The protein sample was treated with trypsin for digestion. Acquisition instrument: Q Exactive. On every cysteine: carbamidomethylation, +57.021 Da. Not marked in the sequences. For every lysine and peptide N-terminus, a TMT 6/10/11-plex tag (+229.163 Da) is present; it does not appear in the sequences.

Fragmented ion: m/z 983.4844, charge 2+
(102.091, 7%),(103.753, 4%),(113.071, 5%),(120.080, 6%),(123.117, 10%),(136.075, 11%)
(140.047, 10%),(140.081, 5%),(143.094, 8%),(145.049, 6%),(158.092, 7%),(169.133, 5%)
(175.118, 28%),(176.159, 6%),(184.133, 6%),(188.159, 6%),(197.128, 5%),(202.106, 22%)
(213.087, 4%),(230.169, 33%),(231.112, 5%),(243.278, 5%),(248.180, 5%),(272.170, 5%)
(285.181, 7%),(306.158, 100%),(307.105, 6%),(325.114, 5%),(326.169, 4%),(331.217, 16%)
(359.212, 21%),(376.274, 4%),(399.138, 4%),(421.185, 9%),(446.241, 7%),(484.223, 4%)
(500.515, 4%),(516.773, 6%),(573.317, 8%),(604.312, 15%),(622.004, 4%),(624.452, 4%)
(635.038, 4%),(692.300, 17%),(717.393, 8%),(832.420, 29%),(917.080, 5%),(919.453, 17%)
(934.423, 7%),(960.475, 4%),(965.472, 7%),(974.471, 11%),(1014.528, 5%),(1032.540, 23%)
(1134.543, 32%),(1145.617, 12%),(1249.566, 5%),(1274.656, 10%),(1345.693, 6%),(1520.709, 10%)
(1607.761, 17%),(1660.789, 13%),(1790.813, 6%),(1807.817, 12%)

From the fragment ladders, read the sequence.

The precursor ion at m/z 983.4844 carries charge 2+, so its neutral mass is 1964.954 Da.

y ions, from the C-terminus, starting at water plus a proton (19.018):
y1 175.118: +156.100 = R
y2 306.158: +131.040 = M
y3 421.185: +115.027 = maybe D
y(n) 692.300: +271.115 = a gap that could be D + R
y(n) 934.423: +242.123 = a gap that could be E + L/I
y(n) 1134.543: +200.120 = a gap that could be L/I + S, or T + V
y(n) 1249.566: +115.023 = D
y(n) 1520.709: +271.143 = a gap that could be D + R
Remaining mass between the last y ion and MH+: 445.25 = a gap that could be D + T, or E + S, after taking off the terminal +229.16

b ladder, read from the N-terminal end, beginning with a proton (1.007):
b1 359.212: +358.205 = E with the terminal +229.16
b2 446.241: +87.029 = S
b4 604.312: +158.071 = a gap that could be A + S, or G + T
b5 717.393: +113.081 = L/I
b6 832.420: +115.027 = D
b7 919.453: +87.033 = S
b8 1032.540: +113.087 = L/I
b9 1145.617: +113.077 = L/I
b10 1274.656: +129.039 = E
b11 1345.693: +71.037 = A
b(n) 1660.789: +315.096 = a gap, not read here
Remaining mass between the last b ion and MH+ - H2O: 287.16 = a gap, not read here

Joining the ladders at b 1345.693 and y 421.185: 200.09 = a gap that could be A + E

From these steps alone: ES[gap 158.071]LDSLLEA[gap 200.09][gap 115.027]MR. L stands for leucine or isoleucine, which have the same mass.

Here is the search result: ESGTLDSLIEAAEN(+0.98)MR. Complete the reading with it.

GT weighs 158.069, for the gap of 158.071.
AE weighs 200.080, for the gap of 200.09.
N(+0.98) weighs 115.027, for the gap of 115.027.
Whole peptide: calculated 1964.956 Da, measured 1964.954.

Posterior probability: 99%
Peak annotations:
y1-NH3: 158.092
y1: 175.118
intact tag: 230.169
y2: 306.158
a1: 331.217
b1: 359.212
y3: 421.185
b2: 446.241
b4: 604.312
y6: 692.300
b5: 717.393
b6: 832.420
b7: 919.453
y8: 934.423
parent-H2O++: 974.471
b8-H2O: 1014.528
b8: 1032.540
y10: 1134.543
b9: 1145.617
y11: 1249.566
b10: 1274.656
b11: 1345.693
y14: 1520.709
y15: 1607.761
b14: 1660.789